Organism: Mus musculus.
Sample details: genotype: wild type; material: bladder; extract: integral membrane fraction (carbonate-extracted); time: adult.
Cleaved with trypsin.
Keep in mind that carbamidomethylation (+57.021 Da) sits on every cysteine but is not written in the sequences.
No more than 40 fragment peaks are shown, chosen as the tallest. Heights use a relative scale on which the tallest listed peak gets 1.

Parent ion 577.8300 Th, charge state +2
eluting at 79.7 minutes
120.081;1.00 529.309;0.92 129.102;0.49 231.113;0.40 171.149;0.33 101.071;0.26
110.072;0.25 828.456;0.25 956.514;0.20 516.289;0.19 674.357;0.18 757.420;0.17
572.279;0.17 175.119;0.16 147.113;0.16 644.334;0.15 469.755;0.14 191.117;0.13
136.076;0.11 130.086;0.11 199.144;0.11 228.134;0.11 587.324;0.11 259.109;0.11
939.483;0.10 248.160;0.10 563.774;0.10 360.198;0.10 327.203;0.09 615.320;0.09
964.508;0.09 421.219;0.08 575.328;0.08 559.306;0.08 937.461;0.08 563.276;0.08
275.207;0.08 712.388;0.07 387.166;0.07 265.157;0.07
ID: VVQALDPLGSR
Est. probability: 99%
Close rivals: none close
Modified residues: none
Intensity explained: 39%
Cleavages seen: 6 of 10
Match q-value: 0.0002
Source protein: Protein POF1B (Pof1b, Q8K4L4)
Matched peaks: [(101.071, "Imm-Q"), (171.149, "a(2)"), (175.119, "y(1)"), (199.144, "b(2)"), (265.157, "y(5)++"), (327.203, "b(3)"), (469.755, "y(9)-H2O++"), (529.309, "y(5)"), (644.334, "y(6)"), (757.420, "y(7)"), (828.456, "y(8)"), (939.483, "y(9)-NH3"), (956.514, "y(9)")]